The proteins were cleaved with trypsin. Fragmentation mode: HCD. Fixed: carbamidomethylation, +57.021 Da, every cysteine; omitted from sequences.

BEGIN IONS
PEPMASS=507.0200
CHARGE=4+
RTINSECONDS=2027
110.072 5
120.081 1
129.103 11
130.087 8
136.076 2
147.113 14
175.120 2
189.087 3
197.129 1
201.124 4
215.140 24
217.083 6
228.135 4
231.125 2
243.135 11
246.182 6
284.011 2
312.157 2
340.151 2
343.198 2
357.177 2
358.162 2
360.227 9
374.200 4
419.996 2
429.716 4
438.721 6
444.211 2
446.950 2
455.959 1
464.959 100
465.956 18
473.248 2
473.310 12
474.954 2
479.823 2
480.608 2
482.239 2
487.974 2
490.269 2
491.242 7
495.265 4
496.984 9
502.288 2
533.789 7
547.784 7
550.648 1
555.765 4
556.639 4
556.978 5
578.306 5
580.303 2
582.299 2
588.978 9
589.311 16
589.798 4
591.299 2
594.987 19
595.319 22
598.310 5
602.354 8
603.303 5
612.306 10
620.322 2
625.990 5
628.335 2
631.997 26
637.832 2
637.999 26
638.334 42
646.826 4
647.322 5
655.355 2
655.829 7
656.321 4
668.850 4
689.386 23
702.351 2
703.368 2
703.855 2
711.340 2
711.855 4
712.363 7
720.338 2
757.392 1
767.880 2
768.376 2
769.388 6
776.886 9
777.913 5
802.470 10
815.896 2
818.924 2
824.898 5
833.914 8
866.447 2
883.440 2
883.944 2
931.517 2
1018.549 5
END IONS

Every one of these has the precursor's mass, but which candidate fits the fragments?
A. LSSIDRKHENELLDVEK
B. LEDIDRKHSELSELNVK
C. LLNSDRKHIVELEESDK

Option B: LEDIDRKHSELSELNVK. The matched b and y ions number 4 for A, 22 for B and 3 for C.

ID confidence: highly likely, 90%
Interpreted peaks: 110.072 H immonium, 129.103 y1-H2O, 130.087 y1-NH3, 147.113 y1, 215.140 a2, 243.135 b2, 246.182 y2, 340.151 b3-H2O, 343.198 y3-NH3, 357.177 internal ELN, 358.162 b3, 360.227 y3, 444.211 internal SELN, 473.310 y4, 480.608 y12 3+, 482.239 internal KHSE, 495.265 b8-H2O 2+, 547.784 b9 2+, 556.639 y14 3+, 556.978 y14 3+ iso1, 578.306 y10 2+, 594.987 y15 3+, 595.319 y15 3+ iso1, 602.354 y5, 603.303 b10-H2O 2+, 612.306 b10 2+, 637.999 y16 3+, 638.334 y16 3+ iso1, 668.850 b11 2+, 689.386 y6, 703.368 b12-H2O 2+, 703.855 b12-NH3 2+, 712.363 b12 2+, 767.880 b13-H2O 2+, 768.376 b13-NH3 2+, 776.886 b13 2+, 777.913 y13 2+, 802.470 y7, 931.517 y8, 1018.549 y9